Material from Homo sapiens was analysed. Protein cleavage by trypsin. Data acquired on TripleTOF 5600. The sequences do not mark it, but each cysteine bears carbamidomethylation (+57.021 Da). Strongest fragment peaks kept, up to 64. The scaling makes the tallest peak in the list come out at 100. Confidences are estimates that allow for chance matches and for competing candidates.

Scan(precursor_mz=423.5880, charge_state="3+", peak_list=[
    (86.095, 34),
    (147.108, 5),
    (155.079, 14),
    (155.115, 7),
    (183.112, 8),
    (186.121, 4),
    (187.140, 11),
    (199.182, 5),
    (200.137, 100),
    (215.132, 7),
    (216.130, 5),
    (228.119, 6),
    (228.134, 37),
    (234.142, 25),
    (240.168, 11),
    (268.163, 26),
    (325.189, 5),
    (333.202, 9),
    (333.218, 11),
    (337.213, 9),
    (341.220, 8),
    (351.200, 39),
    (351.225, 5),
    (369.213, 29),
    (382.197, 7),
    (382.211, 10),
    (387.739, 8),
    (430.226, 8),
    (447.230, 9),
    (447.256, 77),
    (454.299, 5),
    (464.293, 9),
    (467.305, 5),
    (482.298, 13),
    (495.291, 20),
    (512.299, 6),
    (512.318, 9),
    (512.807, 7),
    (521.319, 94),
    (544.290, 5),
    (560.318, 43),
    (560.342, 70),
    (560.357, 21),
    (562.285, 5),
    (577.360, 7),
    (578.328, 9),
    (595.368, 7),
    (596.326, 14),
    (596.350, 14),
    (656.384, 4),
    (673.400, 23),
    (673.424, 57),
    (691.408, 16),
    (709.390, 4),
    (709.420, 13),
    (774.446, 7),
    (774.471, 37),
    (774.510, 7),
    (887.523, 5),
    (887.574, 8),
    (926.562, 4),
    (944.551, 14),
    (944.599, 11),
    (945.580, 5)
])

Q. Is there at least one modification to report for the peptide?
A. Modifications to report: none.

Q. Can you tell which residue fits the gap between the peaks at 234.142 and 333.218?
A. The match is valine (V): gap 99.076, residue mass 99.068.

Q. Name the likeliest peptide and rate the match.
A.
- NIPGITLLNVSK - firm

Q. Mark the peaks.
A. 86.095 (imm(L/I)) | 200.137 (a2) | 216.130 (y2-H2O) | 228.134 (b2) | 234.142 (y2) | 268.163 (int IPG) | 325.189 (b3) | 333.218 (y3) | 337.213 (y6²⁺) | 341.220 (int LLN) | 369.213 (int PGIT) | 382.211 (b4) | 387.739 (y7²⁺) | 430.226 (y4-NH3) | 447.256 (y4) | 482.298 (int PGITL) | 495.291 (b5) | 512.318 (y10-H2O²⁺) | 512.807 (y10-NH3²⁺) | 521.319 (y10²⁺) | 560.342 (y5) | 578.328 (b6-H2O) | 596.350 (b6) | 673.424 (y6) | 691.408 (b7-H2O) | 709.420 (b7) | 774.471 (y7) | 926.562 (y9-H2O)

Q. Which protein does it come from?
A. Large ribosomal subunit protein uL4 (RPL4, P36578), residues 223 to 234.

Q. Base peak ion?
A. It is a2 at m/z 200.137: the first 2 residues (NI), charge 1+, minus CO.

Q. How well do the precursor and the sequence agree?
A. From the calculated m/z, 423.5906, an error of -6.2 ppm follows.

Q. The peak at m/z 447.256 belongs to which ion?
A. For m/z 447.256, the assignment is y4: the last 4 residues (NVSK), charge 1+.